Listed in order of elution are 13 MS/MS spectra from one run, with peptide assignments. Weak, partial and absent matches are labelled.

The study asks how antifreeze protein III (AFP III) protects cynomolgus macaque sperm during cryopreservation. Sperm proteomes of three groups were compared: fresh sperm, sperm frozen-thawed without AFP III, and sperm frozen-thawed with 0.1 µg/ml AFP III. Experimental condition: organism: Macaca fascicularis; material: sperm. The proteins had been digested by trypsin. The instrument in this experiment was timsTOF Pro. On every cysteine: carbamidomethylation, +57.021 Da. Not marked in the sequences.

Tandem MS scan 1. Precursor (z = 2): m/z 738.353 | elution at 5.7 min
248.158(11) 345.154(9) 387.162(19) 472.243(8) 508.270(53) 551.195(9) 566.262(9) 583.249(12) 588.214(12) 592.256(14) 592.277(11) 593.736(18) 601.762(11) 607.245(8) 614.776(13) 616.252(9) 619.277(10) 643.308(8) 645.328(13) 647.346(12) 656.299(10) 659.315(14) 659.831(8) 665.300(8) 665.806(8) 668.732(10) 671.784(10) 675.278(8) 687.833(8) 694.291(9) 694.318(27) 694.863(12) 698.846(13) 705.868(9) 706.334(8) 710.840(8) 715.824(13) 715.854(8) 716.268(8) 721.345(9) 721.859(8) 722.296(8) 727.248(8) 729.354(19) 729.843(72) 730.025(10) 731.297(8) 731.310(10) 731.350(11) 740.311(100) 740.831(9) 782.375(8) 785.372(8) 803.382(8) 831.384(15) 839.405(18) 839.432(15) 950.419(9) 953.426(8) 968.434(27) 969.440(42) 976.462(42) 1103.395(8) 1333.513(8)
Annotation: {"248.158": "y2 +TK", "508.270": "y4 +PY", "645.328": "y5 +H", "839.405": "y7 +GH", "976.462": "y8 +H", "659.315": "y11^2 +NNI", "387.162": "b4", "694.318": "b7 +IHG", "968.434": "b9 +HH", "614.776": "b11^2 +PY", "665.300": "b12^2 +T", "950.419": "b9-H2O", "656.299": "b12-H2O^2", "729.843": "prec-NH3^2", "665.806": "b12^2 13C"}
Peptide call: GTNNIHGHHPYTK (prob. 0.99)
Monoisotopic mass: 1474.7066 Da
Cleavages seen: 9 of 12
Order not fixed by the main ion series: G1-T2, P10-Y11

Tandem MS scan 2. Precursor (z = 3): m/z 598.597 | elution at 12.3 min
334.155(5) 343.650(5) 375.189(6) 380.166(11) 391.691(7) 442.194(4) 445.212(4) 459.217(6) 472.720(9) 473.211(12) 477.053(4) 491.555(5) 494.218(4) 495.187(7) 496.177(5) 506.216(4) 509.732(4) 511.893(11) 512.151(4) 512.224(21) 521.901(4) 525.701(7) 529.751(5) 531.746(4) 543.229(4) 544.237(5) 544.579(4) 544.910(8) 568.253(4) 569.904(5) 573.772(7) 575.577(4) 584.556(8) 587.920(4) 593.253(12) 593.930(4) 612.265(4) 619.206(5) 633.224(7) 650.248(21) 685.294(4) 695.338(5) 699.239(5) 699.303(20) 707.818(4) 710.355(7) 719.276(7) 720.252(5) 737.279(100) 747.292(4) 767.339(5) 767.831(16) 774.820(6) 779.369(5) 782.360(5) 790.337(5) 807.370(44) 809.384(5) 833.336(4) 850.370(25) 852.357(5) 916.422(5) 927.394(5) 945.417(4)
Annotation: no assignments
Peptide call: no peptide assigned

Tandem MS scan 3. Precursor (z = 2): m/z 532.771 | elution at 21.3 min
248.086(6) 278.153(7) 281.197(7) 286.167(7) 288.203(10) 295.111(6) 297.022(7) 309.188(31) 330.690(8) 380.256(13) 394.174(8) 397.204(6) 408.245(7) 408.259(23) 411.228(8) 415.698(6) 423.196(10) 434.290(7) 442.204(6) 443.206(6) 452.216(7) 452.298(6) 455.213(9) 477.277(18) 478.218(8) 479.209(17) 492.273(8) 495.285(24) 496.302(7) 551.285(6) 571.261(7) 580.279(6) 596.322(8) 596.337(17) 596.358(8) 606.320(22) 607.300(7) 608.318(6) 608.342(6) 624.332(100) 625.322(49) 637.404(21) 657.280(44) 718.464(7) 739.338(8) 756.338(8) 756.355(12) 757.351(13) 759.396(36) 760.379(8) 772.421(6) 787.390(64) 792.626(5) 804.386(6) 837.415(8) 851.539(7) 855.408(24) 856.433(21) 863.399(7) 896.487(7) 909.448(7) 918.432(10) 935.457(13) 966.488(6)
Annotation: no assignments
Peptide call: no reliable match

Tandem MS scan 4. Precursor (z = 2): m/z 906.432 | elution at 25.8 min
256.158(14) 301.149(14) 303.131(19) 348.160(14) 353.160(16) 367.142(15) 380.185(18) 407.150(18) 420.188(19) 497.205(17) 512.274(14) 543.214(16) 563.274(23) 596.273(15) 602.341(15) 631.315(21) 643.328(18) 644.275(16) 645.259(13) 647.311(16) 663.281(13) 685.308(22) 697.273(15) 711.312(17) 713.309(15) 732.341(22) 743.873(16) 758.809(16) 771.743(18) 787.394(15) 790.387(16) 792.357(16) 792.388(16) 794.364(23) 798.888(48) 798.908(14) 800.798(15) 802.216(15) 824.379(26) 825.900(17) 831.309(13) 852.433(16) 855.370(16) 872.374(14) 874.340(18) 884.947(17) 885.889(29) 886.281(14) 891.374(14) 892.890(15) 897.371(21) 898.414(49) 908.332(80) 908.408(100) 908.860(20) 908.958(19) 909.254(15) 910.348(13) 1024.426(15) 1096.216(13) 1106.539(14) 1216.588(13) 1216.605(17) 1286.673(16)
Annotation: {"1216.605": "y11", "798.908": "y15^2", "353.160": "b3 +SQH", "497.205": "b5 +SG", "596.273": "b6 +V", "711.312": "b7 +D", "824.379": "b8 +I", "790.387": "y15-NH3^2"}
Peptide call: SQHSGVDICINNAGLAR (prob. 0.55); alternatively something else (prob. 0.45)

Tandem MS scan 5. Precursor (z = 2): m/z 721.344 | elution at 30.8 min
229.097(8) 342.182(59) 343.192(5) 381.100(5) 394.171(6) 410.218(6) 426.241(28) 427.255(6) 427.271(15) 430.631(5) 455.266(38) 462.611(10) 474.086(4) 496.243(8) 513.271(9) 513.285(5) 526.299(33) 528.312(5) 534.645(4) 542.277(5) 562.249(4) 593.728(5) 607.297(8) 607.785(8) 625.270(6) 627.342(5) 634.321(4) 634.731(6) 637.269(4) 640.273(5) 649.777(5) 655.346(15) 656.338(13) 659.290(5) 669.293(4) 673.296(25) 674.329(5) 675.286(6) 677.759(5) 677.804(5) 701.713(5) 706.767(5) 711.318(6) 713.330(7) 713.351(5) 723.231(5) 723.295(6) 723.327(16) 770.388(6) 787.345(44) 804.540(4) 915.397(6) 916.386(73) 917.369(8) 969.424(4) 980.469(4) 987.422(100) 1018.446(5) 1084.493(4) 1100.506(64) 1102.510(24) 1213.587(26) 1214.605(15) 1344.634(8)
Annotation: {"426.241": "y4", "513.271": "y5 +S", "673.296": "y6 +C", "787.345": "y7 +N", "394.171": "y7^2", "916.386": "y8 +E", "987.422": "y9 +A", "1100.506": "y10 +L", "1213.587": "y11 +L", "607.297": "y11^2", "1344.634": "y12 +M", "229.097": "b2 +PM", "342.182": "b3 +L", "455.266": "b4 +L", "526.299": "b5 +A", "655.346": "b6 +E", "496.243": "y5-NH3", "969.424": "y9-H2O", "427.271": "a4", "427.255": "internal LLAE"}
Peptide call: PMLLAENCSPGPR (prob. 0.99)
Monoisotopic mass: 1440.6854 Da
Cleavages seen: 9 of 12
Order not fixed by the main ion series: P10-R13

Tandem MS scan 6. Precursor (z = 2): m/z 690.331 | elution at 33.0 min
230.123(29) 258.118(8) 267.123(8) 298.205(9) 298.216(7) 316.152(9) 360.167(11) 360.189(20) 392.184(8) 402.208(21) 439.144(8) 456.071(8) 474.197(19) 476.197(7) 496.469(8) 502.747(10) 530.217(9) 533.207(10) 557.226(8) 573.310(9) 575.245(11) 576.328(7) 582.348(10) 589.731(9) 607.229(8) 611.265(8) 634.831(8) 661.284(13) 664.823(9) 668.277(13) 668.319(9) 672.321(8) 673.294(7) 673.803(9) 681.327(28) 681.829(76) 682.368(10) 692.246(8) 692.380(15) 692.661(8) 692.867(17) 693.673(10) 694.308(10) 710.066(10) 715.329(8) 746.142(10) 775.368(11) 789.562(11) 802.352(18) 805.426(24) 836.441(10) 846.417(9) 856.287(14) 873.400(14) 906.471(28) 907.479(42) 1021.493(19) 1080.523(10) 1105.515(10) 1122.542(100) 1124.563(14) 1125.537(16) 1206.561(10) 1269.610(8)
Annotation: no assignments
Peptide call: no confident match

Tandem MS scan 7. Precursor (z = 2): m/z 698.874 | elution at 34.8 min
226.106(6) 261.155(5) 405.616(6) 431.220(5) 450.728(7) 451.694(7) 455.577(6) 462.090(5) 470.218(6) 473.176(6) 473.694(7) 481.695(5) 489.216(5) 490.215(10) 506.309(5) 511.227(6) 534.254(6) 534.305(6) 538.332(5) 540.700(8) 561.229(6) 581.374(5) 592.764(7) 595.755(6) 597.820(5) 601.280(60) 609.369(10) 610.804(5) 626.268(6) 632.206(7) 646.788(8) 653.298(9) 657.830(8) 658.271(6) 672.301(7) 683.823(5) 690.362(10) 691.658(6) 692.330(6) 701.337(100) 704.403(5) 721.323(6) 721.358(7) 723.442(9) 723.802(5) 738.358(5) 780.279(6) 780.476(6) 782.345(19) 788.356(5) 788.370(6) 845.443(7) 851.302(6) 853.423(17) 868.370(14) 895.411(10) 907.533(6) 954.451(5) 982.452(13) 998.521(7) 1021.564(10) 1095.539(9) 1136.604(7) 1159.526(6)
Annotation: {"261.155": "y2 +NK", "998.521": "y9", "609.369": "b5", "907.533": "b8 +LGQ", "1136.604": "b10 +ND", "658.271": "y6-NH3", "581.374": "a5", "690.362": "prec-NH3^2"}
Peptide call: IERPILGQNDNK (prob. 0.80); alternatively something else (prob. 0.20)

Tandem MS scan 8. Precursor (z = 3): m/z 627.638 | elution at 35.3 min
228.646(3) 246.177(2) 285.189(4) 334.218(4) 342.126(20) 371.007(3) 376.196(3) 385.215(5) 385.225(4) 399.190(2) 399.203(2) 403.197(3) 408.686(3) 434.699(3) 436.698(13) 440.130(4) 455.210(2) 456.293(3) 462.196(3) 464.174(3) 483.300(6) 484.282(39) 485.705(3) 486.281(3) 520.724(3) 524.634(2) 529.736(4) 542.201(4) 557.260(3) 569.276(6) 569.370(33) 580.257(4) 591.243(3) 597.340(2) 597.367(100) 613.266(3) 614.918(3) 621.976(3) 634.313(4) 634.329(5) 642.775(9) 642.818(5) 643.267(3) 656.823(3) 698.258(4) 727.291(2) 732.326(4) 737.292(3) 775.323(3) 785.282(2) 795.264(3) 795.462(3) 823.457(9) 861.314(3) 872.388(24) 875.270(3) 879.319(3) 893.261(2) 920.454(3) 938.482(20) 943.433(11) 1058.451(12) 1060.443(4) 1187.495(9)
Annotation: {"246.177": "y2 +VK", "569.276": "y4 +YC", "732.326": "y5 +Y", "872.388": "y7 +GT(-18.01)", "436.698": "y7^2", "943.433": "y8 +A", "1058.451": "y9 +D", "529.736": "y9^2", "1187.495": "y10 +E", "642.775": "y11^2 +P", "385.215": "b3 +IRD", "484.282": "b4 +V", "597.367": "b5 +L", "823.457": "b7 +PE", "938.482": "b8 +D", "656.823": "b12^2", "520.724": "y9-H2O^2", "569.370": "a5", "795.462": "a7", "342.126": "internal PED", "455.210": "internal LPED"}
Peptide call: IRDVLPEDAGT(-18.01)YYCVK (prob. 0.90)
Monoisotopic mass: 1879.9138 Da
Cleavages seen: 10 of 15
Order not fixed by the main ion series: I1-D3, G10-T11, Y13-C14, V15-K16

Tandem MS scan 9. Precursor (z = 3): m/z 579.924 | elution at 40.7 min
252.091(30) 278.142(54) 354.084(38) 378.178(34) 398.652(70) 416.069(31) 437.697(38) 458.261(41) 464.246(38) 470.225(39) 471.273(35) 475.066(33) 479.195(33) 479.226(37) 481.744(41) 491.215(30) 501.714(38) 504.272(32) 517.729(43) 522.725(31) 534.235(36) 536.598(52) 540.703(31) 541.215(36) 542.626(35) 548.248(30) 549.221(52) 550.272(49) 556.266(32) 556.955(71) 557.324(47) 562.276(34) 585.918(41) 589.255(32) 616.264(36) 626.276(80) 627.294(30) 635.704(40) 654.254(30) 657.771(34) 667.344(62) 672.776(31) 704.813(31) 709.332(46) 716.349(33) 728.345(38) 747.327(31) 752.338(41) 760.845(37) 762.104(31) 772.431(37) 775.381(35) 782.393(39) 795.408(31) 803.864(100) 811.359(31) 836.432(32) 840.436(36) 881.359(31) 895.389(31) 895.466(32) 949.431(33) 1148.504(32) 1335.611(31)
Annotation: {"464.246": "y4", "709.332": "y6 +MN", "803.864": "y14^2", "672.776": "b12-NH3^2"}
Peptide call: MSGQM(+15.99)VEHLMNSVMK (prob. 0.35); alternatively something else (prob. 0.65)

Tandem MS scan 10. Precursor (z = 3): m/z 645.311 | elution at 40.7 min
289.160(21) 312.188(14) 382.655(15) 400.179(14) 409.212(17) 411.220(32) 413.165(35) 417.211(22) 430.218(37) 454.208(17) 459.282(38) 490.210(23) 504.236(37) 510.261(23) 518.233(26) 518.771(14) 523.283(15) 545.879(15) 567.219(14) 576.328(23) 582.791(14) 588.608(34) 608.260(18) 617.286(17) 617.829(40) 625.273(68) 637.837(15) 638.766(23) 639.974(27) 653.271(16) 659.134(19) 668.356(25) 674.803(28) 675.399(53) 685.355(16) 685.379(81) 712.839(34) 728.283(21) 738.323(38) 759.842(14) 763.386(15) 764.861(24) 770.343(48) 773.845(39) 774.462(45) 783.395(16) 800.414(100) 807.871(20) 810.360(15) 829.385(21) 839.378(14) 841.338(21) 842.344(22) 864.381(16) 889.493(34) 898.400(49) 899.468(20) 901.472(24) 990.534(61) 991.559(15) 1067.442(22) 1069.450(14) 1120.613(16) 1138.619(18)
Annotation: {"459.282": "y4", "685.379": "y6 +PE", "800.414": "y7 +D", "899.468": "y8 +V", "518.771": "y9^2 +H", "582.791": "y10^2 +Q", "712.839": "y12^2 +ME", "588.608": "y15^3 +THT", "409.212": "b4", "510.261": "b5 +T", "770.343": "b7 +ME", "898.400": "b8 +Q", "518.233": "b9^2 +H", "625.273": "b11^2 +VD", "738.323": "b13^2 +PE", "773.845": "b14^2 +A", "668.356": "y6-NH3", "783.395": "y7-NH3", "411.220": "internal PEAL", "413.165": "internal DPEA"}
Peptide call: GLTHTMEQHVDPEALQK (prob. 0.99)
Monoisotopic mass: 1932.9364 Da
Cleavages seen: 10 of 16
Order not fixed by the main ion series: G1-L2, T3-H4, M6-E7, P12-E13, L15-K17

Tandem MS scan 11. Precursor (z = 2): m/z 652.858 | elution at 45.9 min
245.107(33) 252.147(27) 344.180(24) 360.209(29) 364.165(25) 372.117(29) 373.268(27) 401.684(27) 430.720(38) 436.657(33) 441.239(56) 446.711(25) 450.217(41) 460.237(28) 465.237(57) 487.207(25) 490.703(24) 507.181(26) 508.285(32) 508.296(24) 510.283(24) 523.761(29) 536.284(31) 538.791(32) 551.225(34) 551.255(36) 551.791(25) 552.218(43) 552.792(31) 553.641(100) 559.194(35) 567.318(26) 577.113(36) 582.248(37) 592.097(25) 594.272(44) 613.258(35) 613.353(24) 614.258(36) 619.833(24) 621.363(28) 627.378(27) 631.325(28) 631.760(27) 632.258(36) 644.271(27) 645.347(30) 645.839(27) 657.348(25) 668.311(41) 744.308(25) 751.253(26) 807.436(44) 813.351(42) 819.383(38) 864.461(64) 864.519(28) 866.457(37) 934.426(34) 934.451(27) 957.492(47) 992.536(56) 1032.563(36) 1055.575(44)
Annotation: {"508.285": "y4", "621.363": "y5 +L", "807.436": "y6 +W", "864.461": "y7 +G", "992.536": "y8 +Q", "441.239": "b4"}
Peptide call: LAQQGWLGLYR (prob. 0.65); alternatively something else (prob. 0.35)

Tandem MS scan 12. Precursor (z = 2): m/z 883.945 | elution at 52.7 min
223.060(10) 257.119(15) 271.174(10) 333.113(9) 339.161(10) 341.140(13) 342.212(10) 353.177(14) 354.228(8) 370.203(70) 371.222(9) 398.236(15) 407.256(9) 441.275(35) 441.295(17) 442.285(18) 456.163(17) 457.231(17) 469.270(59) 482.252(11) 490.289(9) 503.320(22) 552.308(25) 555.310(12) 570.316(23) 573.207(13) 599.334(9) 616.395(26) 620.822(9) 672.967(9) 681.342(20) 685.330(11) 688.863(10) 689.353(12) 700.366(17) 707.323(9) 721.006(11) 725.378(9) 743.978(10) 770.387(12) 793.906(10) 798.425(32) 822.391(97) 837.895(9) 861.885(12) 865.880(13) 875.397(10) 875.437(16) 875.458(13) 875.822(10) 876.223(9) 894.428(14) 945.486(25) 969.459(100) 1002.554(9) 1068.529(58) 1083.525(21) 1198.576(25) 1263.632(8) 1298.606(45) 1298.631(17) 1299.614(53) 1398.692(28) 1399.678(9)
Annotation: {"822.391": "y7", "969.459": "y8 +F", "1068.529": "y9 +V", "1298.631": "y11 +TE", "257.119": "b3 +AQG", "370.203": "b4 +L", "469.270": "b5 +V", "570.316": "b6 +T", "798.425": "b8 +EV", "945.486": "b9 +F", "707.323": "y6-H2O", "353.177": "b4-NH3", "552.308": "b6-H2O", "681.342": "b7-H2O", "342.212": "a4", "441.275": "a5", "875.437": "prec-NH3^2", "371.222": "internal GLVT", "398.236": "internal QGLV"}
Peptide call: AQGLVTEVFPDSTFQK (prob. 0.90)
Monoisotopic mass: 1765.8887 Da
Cleavages seen: 7 of 15
Order not fixed by the main ion series: A1-G3, P10-K16

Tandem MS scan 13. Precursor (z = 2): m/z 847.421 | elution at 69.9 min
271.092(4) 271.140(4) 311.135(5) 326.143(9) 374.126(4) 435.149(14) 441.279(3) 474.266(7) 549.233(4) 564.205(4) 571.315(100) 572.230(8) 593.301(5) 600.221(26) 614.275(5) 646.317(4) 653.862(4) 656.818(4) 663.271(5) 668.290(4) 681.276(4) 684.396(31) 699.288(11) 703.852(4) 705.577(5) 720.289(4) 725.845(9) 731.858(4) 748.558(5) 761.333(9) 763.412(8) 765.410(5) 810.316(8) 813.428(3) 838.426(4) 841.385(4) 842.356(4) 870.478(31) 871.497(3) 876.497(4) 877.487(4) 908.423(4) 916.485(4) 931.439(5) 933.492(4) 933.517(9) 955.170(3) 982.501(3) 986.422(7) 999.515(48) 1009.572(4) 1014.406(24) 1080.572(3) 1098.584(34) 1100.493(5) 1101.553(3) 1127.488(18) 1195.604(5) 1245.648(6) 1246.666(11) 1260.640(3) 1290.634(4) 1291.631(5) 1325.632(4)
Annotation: {"593.301": "y5", "763.412": "y7 +GL", "876.497": "y8 +L", "933.517": "y9 +G", "1080.572": "y10 +F", "1195.604": "y11 +D", "271.140": "b3 +NVG", "614.275": "b6 +VED", "761.333": "b7 +F", "931.439": "b9 +GL", "1101.553": "b11 +GL", "916.485": "y9-NH3", "703.852": "y13-NH3^2", "731.858": "y14-H2O^2", "838.426": "prec-H2O^2"}
Peptide call: NVGVEDFGLGLLM(+15.99)ASR (prob. 0.85); alternatively something else (prob. 0.15)
Monoisotopic mass: 1692.8505 Da
Cleavages seen: 7 of 15
Order not fixed by the main ion series: N1-G3, V4-E5, G10-L11, L12-R16